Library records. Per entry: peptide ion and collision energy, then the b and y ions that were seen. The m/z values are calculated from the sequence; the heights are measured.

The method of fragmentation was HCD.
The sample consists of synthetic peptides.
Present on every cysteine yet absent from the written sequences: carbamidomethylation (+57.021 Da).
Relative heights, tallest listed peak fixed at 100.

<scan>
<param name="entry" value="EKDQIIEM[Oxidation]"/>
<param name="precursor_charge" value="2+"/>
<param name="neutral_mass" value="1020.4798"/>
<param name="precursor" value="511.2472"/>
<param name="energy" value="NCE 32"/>
<mz_array>166.053 258.145 295.096 373.172 408.180 501.230 614.314 727.398 856.441</mz_array>
<intensity_array>100 5 26 4 7 9 18 6 4</intensity_array>
<ion>"y_1" "b_2" "y_2" "b_3" "y_3" "b_4" "b_5" "b_6" "b_7"</ion>
</scan>

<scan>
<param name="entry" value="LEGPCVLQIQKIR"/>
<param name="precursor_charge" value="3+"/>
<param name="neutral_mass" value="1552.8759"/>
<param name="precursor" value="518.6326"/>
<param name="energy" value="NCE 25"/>
<mz_array>175.119 243.134 300.155 416.298 449.795 499.329 544.357 579.345 627.871 656.382 720.903 785.499 898.583 997.652</mz_array>
<intensity_array>1 18 2 1 3 3 3 5 11 100 22 3 3 1</intensity_array>
<ion>"y_1" "b_2" "b_3" "y_3" "y_7²⁺" "y_8²⁺" "y_4" "y_9²⁺" "y_10²⁺" "y_11²⁺" "y_12²⁺" "y_6" "y_7" "y_8"</ion>
</scan>

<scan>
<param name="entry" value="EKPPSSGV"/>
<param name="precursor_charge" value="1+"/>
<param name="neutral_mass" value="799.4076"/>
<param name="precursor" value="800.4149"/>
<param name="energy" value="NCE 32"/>
<mz_array>355.198 446.225 543.277 626.314 671.372</mz_array>
<intensity_array>3 8 100 1 1</intensity_array>
<ion>"b_3" "y_5" "y_6" "b_6" "y_7"</ion>
</scan>

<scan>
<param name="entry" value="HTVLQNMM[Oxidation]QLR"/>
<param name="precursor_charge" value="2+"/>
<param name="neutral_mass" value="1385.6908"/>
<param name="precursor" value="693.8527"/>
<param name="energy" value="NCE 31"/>
<mz_array>175.119 239.114 288.203 338.182 416.262 451.266 563.297 579.325 808.380 824.408 936.439 971.444 1049.523 1099.502 1148.591 1249.639</mz_array>
<intensity_array>20 100 4 21 6 13 3 7 19 3 23 2 33 2 42 24</intensity_array>
<ion>"y_1" "b_2" "y_2" "b_3" "y_3" "b_4" "y_4" "b_5" "y_6" "b_7" "y_7" "b_8" "y_8" "b_9" "y_9" "y_10"</ion>
</scan>

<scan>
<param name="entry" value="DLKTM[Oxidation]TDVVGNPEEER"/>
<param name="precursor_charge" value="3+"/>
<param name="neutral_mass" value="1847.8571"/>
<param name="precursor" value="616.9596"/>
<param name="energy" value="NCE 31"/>
<mz_array>175.119 229.118 304.162 330.153 387.175 411.189 433.204 460.723 562.247 659.299 706.344 773.342 810.880 821.371 830.364 920.439 929.432 1019.508 1076.529</mz_array>
<intensity_array>15 20 10 43 2 20 10 8 12 88 2 18 10 45 100 40 30 8 2</intensity_array>
<ion>"y_1" "b_2" "y_2" "y_5²⁺" "y_6²⁺" "b_7²⁺" "y_3" "b_8²⁺" "y_4" "y_5" "b_6" "y_6" "y_14²⁺" "b_7" "y_7" "b_8" "y_8" "b_9" "b_10"</ion>
</scan>

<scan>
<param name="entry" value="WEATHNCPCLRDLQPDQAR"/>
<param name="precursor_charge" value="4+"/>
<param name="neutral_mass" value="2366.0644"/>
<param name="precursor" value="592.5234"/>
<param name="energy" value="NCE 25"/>
<mz_array>175.119 293.651 316.129 374.215 450.177 490.249 551.914 586.294 594.600 606.328 627.293 660.976 684.655 686.344 727.669 734.870 814.885 827.367 871.907 891.396</mz_array>
<intensity_array>3 15 13 10 5 5 5 64 8 3 8 10 95 5 100 49 10 18 10 13</intensity_array>
<ion>"y_1" "y_5²⁺" "b_2" "y_3" "b_7²⁺" "y_12³⁺" "b_13³⁺" "y_5" "b_14³⁺" "y_10²⁺" "y_15³⁺" "y_16³⁺" "y_17³⁺" "y_11²⁺" "y_18³⁺" "y_12²⁺" "y_13²⁺" "b_13²⁺" "y_14²⁺" "b_14²⁺"</ion>
</scan>

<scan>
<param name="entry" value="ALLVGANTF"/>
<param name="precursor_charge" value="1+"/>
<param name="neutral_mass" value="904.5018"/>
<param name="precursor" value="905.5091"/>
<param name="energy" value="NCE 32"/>
<mz_array>166.086 185.128 267.134 298.213 381.177 397.281 454.302 525.340 608.304 639.382 721.388 740.430</mz_array>
<intensity_array>2 50 10 100 7 10 13 13 9 4 2 5</intensity_array>
<ion>"y_1" "b_2" "y_2" "b_3" "y_3" "b_4" "b_5" "b_6" "y_6" "b_7" "y_7" "b_8"</ion>
</scan>

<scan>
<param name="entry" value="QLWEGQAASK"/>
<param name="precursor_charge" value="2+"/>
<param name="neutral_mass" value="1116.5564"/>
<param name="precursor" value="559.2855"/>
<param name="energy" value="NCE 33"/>
<mz_array>147.113 234.145 242.150 305.182 376.219 428.229 438.714 504.278 561.299 690.342 876.421 989.505</mz_array>
<intensity_array>32 37 20 24 29 6 3 7 100 80 98 9</intensity_array>
<ion>"y_1" "y_2" "b_2" "y_3" "y_4" "b_3" "y_8²⁺" "y_5" "y_6" "y_7" "y_8" "y_9"</ion>
</scan>

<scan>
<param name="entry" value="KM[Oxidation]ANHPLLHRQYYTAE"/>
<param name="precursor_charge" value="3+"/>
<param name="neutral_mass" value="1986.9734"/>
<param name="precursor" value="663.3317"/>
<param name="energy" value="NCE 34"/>
<mz_array>148.060 219.098 299.642 320.145 348.168 404.710 461.252 483.209 529.782 590.791 598.277 607.832 671.862 695.859 753.393 764.389 808.413 821.410 834.925 856.929 885.449 920.967 930.432 1067.490 1180.575 1390.711</mz_array>
<intensity_array>100 48 11 6 4 14 3 3 3 6 46 6 5 7 12 5 4 8 15 7 8 5 17 16 14 7</intensity_array>
<ion>"y_1" "y_2" "b_5²⁺" "y_3" "b_6²⁺" "b_7²⁺" "b_8²⁺" "y_4" "b_9²⁺" "y_9²⁺" "b_5" "b_10²⁺" "b_11²⁺" "y_11²⁺" "b_12²⁺" "y_12²⁺" "b_7" "y_13²⁺" "b_13²⁺" "y_14²⁺" "b_14²⁺" "b_15²⁺" "y_7" "y_8" "y_9" "y_11"</ion>
</scan>

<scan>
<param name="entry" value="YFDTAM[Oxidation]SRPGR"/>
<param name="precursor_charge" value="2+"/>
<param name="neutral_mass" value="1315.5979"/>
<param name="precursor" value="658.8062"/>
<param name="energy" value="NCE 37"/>
<mz_array>175.119 286.667 311.139 329.193 395.703 426.166 446.227 485.294 572.326 577.275 719.362 1006.473</mz_array>
<intensity_array>41 15 41 100 8 38 59 10 15 13 8 8</intensity_array>
<ion>"y_1" "y_5²⁺" "b_2" "y_3" "y_7²⁺" "b_3" "y_8²⁺" "y_4" "y_5" "y_10²⁺" "y_6" "y_9"</ion>
</scan>

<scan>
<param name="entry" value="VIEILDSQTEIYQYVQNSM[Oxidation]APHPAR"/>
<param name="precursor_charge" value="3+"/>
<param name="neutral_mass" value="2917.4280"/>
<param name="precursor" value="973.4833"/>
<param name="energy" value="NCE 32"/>
<mz_array>175.119 213.160 246.156 342.202 343.209 455.286 480.268 562.767 568.370 577.320 612.301 648.358 683.397 693.833 757.862 795.393 839.394 882.425 895.936 960.457 996.468 1010.981 1075.010 1118.526 1124.527 1176.040 1223.595 1232.582 1289.124 1353.645 1386.658 1404.726 1514.717 1677.780 1790.864 1919.907</mz_array>
<intensity_array>14 95 3 100 68 26 5 1 3 41 2 16 2 3 3 7 9 13 4 3 16 5 2 9 25 11 16 10 3 3 15 1 9 13 3 1</intensity_array>
<ion>"y_1" "b_2" "y_2" "b_3" "y_3" "b_4" "y_4" "y_10²⁺" "b_5" "y_5" "y_11²⁺" "y_6" "b_6" "y_12²⁺" "y_13²⁺" "y_7" "y_14²⁺" "y_8" "y_15²⁺" "y_16²⁺" "y_9" "y_17²⁺" "y_18²⁺" "y_19²⁺" "y_10" "y_20²⁺" "y_11" "y_21²⁺" "y_22²⁺" "y_23²⁺" "y_12" "b_12" "y_13" "y_14" "y_15" "y_16"</ion>
</scan>

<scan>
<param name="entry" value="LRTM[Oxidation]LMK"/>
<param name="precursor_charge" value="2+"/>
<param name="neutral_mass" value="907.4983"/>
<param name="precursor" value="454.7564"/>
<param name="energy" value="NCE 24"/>
<mz_array>147.113 259.641 270.192 278.153 316.183 381.704 391.237 398.214 518.276 538.273 631.360 639.320 762.400</mz_array>
<intensity_array>85 10 5 32 28 4 6 2 28 2 91 10 100</intensity_array>
<ion>"y_1" "b_4²⁺" "b_2" "y_2" "b_5²⁺" "b_6²⁺" "y_3" "y_6²⁺" "b_4" "y_4" "b_5" "y_5" "b_6"</ion>
</scan>

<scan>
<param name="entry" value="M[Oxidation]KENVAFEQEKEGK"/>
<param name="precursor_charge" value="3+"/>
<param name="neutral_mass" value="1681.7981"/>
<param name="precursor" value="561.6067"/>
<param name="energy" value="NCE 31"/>
<mz_array>147.113 204.134 309.649 333.177 345.168 359.690 405.180 424.211 461.272 497.746 519.223 533.264 590.314 618.292 639.820 689.329 704.341 718.373 740.343 768.389 836.397 847.416 965.440 994.484 1065.521</mz_array>
<intensity_array>48 52 18 23 21 30 11 27 35 34 34 24 52 100 15 82 32 71 18 17 30 82 15 81 26</intensity_array>
<ion>"y_1" "y_2" "b_5²⁺" "y_3" "b_6²⁺" "y_6²⁺" "b_3" "y_7²⁺" "y_4" "y_8²⁺" "b_4" "y_9²⁺" "y_5" "b_5" "y_11²⁺" "b_6" "y_12²⁺" "y_6" "b_12²⁺" "y_13²⁺" "b_7" "y_7" "b_8" "y_8" "y_9"</ion>
</scan>